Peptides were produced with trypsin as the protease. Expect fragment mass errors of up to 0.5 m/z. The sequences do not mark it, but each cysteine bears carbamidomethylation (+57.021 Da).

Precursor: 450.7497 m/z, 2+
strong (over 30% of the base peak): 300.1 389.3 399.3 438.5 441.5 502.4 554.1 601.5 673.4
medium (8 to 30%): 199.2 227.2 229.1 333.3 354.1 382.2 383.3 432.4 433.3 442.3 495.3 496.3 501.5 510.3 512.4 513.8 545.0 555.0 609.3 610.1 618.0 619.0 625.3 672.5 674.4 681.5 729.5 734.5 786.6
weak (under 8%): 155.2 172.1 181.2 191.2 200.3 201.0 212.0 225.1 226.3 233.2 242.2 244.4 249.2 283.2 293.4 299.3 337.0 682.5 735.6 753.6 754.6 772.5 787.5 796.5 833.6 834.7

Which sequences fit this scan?
NGGAVIGFR(+10) [high, 99%]

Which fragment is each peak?
389.3 y3; 502.4 y4; 601.5 y5; 672.5 y6; 729.5 y7; 786.6 y8; 172.1 b2; 229.1 b3; 300.1 b4; 399.3 b5; 512.4 b6; 155.2 b2-NH3; 283.2 b4-NH3; 382.2 b5-NH3; 495.3 b6-NH3; 441.5 precursor-H2O^2; 787.5 y8 13C

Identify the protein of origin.
cysteine-S-conjugate beta-lyase (NWMN_0350, A0A0H3K6W7), residues 288 to 296.

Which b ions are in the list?
b2, b3, b4, b5 and b6.

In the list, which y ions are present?
y3, y4, y5, y6, y7 and y8.

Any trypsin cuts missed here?
It has none.